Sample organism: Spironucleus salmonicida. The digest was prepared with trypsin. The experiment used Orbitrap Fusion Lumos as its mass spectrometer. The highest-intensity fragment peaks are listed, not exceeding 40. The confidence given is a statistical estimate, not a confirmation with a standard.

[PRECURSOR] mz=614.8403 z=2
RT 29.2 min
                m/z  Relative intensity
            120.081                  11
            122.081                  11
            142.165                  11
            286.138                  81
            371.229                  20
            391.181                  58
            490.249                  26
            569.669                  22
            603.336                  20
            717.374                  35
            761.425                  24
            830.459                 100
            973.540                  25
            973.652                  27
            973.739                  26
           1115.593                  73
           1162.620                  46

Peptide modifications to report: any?
None to report.

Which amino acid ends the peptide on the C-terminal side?
K = lysine.

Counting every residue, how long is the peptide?
11 amino acid residues.

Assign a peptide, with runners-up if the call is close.
IGDIINIVDEK
Assignment confidence: 0.99

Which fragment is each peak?
286.138 b3, 391.181 y3, 490.249 y4, 603.336 y5, 717.374 y6, 830.459 y7, 1115.593 y10

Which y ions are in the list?
y3, y4, y5, y6, y7 and y10.